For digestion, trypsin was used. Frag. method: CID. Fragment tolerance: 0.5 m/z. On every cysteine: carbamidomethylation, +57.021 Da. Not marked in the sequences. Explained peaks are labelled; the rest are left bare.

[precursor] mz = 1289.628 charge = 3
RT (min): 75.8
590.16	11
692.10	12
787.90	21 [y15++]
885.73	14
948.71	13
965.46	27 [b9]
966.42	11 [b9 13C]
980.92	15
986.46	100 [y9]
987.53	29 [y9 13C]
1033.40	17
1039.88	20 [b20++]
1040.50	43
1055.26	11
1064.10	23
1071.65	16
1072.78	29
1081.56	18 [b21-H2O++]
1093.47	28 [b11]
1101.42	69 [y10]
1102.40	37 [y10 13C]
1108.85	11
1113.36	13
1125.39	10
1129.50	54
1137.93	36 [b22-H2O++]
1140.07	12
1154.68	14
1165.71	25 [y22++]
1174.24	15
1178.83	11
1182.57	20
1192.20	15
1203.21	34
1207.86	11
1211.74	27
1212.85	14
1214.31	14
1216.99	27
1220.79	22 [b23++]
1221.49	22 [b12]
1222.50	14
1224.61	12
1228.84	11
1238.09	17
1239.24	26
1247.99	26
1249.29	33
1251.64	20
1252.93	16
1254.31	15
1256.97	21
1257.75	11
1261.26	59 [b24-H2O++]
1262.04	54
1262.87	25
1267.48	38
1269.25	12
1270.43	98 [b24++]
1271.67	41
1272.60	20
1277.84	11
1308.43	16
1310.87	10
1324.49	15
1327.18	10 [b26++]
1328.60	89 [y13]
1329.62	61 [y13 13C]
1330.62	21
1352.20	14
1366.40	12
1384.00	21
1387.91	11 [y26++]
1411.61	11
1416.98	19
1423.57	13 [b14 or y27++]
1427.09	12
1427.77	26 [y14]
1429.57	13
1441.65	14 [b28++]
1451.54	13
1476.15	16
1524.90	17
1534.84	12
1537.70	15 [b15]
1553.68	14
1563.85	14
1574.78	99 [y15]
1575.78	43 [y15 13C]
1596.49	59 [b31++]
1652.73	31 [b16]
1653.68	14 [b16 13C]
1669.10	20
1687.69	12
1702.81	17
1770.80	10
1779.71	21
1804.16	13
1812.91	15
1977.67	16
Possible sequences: {"VPIPNTNTQGAQSDNDPNNTTIFVGGLDPNVTEDALK": "fairly confident, 90%"}
Mods: none; Calculated monoisotopic mass: 3865.8606 Da; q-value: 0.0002; Precursor neutral mass: 3865.862 Da